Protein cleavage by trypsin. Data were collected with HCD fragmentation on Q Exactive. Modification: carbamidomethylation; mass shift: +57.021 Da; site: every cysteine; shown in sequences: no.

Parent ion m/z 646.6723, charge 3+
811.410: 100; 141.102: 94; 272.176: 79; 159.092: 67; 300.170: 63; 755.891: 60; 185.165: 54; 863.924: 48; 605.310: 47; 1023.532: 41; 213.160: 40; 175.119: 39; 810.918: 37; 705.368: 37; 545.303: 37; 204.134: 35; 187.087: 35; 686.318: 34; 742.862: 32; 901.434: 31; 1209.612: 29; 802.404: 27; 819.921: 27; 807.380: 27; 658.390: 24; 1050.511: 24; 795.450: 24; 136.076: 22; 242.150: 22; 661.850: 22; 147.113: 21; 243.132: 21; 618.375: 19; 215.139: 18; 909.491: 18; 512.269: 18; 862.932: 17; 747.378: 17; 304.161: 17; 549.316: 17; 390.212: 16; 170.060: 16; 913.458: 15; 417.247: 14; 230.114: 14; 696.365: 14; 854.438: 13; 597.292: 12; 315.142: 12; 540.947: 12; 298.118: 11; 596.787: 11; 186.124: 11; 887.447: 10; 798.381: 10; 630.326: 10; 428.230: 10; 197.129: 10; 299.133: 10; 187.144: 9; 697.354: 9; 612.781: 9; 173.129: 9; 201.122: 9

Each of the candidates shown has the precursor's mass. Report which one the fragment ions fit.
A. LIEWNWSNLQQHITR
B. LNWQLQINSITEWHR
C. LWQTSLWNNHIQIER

C, that is, LWQTSLWNNHIQIER.

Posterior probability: 99%
Assigned peaks:
- immonium W, 159.09
- internal SL-CO, 173.13
- y1, 175.12
- internal SL, 201.12
- internal IE-CO, 215.14
- internal QT, 230.11
- internal IQ, 242.15
- internal IE, 243.13
- a2, 272.18
- b2, 300.17
- y2, 304.16
- internal WQ, 315.14
- y3, 417.25
- b3, 428.23
- y8(2+), 512.27
- y4, 545.30
- y9(2+), 605.31
- y5, 658.39
- y10(2+), 661.85
- y11-H2O(2+), 696.37
- b11(2+), 697.35
- y11(2+), 705.37
- y12-NH3(2+), 747.38
- y12(2+), 755.89
- y6, 795.45
- y13-H2O(2+), 810.92
- y13-NH3(2+), 811.41
- y13(2+), 819.92
- y7, 909.49
- y8, 1023.53
- y9, 1209.61